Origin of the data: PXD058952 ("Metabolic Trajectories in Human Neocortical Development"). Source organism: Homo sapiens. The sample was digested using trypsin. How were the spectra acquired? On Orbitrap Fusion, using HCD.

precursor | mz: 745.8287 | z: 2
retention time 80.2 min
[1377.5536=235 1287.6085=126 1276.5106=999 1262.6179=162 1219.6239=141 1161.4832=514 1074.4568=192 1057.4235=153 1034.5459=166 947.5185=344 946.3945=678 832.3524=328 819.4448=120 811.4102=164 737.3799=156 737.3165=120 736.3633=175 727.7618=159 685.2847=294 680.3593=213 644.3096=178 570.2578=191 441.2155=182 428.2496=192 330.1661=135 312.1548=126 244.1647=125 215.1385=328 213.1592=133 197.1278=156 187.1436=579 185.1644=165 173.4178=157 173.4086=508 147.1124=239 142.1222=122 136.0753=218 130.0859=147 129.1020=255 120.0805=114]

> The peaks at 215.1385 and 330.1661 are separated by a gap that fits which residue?
Gap 115.0276: asparagine (N) with deamidation, residue mass 115.0269.

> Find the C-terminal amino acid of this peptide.
Lysine, K.

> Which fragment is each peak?
immonium F at 120.0805, y(1)-H2O at 129.1020, y(1)-NH3 at 130.0859, immonium Y at 136.0753, y(1) at 147.1124, a(2) at 187.1436, b(2)-H2O at 197.1278, b(2) at 215.1385, b(3)-H2O at 312.1548, b(3) at 330.1661, y(3) at 441.2155, y(4) at 570.2578, y(5) at 685.2847, precursor-NH3 2+ at 737.3165, y(6) at 832.3524, y(7) at 946.3945, y(8)-NH3 at 1057.4235, y(8) at 1074.4568, y(9) at 1161.4832, y(10) at 1276.5106, y(11) at 1377.5536

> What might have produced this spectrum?
  LTN(deam)SQNFDEYMK [secure]

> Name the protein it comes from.
Fatty acid-binding protein, brain (FABP7, O15540), residues 11 to 22.

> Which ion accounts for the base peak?
Peak at m/z 1276.5106, assigned y(10): the last 10 residues (NSQNFDEYMK), charge 1+.